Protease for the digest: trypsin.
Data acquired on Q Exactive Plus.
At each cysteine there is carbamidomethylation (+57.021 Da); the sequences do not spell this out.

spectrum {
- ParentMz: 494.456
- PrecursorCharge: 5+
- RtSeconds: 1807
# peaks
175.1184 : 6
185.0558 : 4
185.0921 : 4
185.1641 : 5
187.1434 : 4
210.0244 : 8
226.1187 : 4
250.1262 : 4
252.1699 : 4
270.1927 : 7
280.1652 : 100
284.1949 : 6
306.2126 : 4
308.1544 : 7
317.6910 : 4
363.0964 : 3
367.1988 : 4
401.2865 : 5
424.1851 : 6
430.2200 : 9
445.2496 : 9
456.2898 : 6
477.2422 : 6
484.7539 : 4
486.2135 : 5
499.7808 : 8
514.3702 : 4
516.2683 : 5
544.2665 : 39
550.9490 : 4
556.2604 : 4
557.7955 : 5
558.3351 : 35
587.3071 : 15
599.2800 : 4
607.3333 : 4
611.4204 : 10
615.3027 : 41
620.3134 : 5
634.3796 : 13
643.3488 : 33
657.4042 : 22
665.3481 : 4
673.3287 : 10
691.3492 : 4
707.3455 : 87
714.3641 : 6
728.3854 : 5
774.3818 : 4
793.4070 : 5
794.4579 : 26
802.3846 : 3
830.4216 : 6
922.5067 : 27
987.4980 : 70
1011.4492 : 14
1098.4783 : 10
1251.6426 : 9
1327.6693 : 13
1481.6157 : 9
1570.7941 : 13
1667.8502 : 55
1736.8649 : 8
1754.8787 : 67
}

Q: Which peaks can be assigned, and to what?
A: {"y16": 1754.8787, "y15": 1667.8502, "b5": 615.3027, "b4": 544.2665, "y5": 558.3351, "y7": 794.4579, "y6": 657.4042, "a5": 587.3071, "y14": 1570.7941, "y12": 1327.6693, "b3": 430.2200, "y4": 445.2496, "y16-H2O": 1736.8649, "y9++": 499.7808, "b5++": 308.1544, "b2": 270.1927, "y1": 175.1184, "b6": 714.3641, "y13++": 728.3854, "a4": 516.2683, "int(SP)": 185.0921}

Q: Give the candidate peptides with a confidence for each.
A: RICNAVSPDKDVDGFHVINVGR
Confidence: 99%

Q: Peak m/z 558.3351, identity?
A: m/z 558.3351 corresponds to y5, i.e. the last 5 residues (INVGR), charge 1+.

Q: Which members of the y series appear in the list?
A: y1, y4, y5, y6, y7, y9, y12, y13, y14, y15 and y16.

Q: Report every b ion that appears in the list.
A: b2, b3, b4, b5 and b6.